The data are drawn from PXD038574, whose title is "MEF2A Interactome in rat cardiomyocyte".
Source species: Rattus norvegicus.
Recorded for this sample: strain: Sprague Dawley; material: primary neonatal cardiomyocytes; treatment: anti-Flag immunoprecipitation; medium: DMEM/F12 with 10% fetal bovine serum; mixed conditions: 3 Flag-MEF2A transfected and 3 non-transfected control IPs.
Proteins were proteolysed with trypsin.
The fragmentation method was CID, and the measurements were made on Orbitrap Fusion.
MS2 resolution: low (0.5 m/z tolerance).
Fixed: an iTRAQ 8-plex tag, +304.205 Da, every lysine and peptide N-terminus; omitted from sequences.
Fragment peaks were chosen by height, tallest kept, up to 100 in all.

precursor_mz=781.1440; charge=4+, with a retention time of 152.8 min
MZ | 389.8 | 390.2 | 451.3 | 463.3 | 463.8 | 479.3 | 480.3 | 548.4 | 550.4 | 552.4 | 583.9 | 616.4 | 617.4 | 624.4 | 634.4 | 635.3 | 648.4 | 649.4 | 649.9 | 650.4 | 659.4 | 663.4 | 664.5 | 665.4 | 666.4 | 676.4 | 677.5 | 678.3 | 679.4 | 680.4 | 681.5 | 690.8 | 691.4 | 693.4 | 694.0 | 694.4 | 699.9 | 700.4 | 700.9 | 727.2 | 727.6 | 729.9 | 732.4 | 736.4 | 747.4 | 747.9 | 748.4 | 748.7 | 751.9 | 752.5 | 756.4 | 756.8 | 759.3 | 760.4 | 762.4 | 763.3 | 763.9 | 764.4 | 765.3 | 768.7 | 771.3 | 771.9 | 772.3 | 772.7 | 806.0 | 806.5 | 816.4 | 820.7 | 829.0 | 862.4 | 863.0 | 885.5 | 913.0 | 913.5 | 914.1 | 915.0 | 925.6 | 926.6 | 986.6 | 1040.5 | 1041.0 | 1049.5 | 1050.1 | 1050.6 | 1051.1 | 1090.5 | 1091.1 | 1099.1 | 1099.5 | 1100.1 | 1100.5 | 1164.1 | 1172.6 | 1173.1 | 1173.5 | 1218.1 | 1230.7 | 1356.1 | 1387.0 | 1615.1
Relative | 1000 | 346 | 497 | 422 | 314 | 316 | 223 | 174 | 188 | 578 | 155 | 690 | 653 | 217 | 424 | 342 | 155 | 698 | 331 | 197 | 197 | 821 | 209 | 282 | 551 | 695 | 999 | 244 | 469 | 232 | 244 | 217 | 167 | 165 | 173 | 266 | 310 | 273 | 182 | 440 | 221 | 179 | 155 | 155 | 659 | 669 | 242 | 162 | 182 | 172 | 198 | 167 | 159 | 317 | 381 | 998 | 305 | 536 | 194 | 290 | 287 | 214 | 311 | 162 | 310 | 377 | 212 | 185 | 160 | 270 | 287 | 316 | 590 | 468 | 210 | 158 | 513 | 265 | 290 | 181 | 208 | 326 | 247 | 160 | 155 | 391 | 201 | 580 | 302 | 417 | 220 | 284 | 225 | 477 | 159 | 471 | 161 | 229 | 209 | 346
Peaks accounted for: 451.3: y1 +K, 552.4: y2 +T, 681.5: y3 +E, 925.6: y5 +FP, 806.0: y11++, 913.0: y13++ +TI, 679.4: b3 +NM[Oxidation]I, 756.4: b10++, 1049.5: b15++, 1099.1: b16++ +V, 1172.6: b17++ +F, 1040.5: b15-H2O++, 862.4: y12++ or b12-H2O++, 680.4: b3 M+1, 926.6: y5 M+1
Suggested sequence: NM[Oxidation]IPFDQMTIDDLNEVFPETK [moderate, 80%]; NMIPFDQM[Oxidation]TIDDLNEVFPETK [very low, 20%]
Neutral mass: 3120.547 Da